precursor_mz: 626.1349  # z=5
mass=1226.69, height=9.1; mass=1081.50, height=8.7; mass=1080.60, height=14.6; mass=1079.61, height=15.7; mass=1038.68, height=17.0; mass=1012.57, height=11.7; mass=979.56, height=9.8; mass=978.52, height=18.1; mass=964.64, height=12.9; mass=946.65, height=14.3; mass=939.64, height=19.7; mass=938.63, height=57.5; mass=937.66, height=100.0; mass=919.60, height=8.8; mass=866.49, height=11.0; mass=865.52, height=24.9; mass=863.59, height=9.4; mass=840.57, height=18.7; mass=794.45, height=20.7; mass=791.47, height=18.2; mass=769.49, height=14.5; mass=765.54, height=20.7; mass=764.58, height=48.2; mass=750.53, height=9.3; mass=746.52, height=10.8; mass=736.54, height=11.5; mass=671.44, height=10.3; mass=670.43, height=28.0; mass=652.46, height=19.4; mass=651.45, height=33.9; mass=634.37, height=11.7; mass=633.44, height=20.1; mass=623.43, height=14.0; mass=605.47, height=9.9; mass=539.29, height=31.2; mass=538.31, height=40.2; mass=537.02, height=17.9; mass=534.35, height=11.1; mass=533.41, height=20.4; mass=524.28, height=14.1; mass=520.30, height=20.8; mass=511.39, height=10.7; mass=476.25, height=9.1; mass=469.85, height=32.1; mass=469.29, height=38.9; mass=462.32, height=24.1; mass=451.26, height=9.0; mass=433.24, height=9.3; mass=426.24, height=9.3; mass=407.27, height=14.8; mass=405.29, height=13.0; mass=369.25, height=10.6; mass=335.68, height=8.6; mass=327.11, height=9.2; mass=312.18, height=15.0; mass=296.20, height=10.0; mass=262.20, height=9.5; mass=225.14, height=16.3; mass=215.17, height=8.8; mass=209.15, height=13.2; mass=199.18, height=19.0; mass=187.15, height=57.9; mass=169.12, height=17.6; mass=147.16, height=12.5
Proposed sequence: LLSHSLLVTLAC[Carbamidomethyl]H[Carbamidomethyl]LPNDFTPAVHASLDK 0.50; LLSHSLLVTLAC[Carbamidomethyl]HLPND[Carbamidomethyl]FTPAVHASLDK 0.25
Too few site-determining ions to place the modification firmly.
Precursor neutral mass: 3125.638 Da
Fragment annotation (best match): y1 at 147.16, y2 at 262.20, y4 at 462.32, y5 at 533.41, y6 at 670.43, y7 at 769.49, y8 at 840.57, y9 at 937.66, y9++ at 469.29, y10 at 1038.68, b4 at 451.26, b5 at 538.31, b6 at 651.45, b7 at 764.58, b8 at 863.59, b9 at 964.64, y9-H2O at 919.60, b6-H2O at 633.44, b7-H2O at 746.52, b9-H2O at 946.65, a2 at 199.18, a6 at 623.43, a7 at 736.54, y6 M+1 at 671.44, b7 M+1 at 765.54, y9 M+1 at 938.63

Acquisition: The protease used was trypsin. Fragmentation | HCD. Fragment tolerance: 0.5 m/z.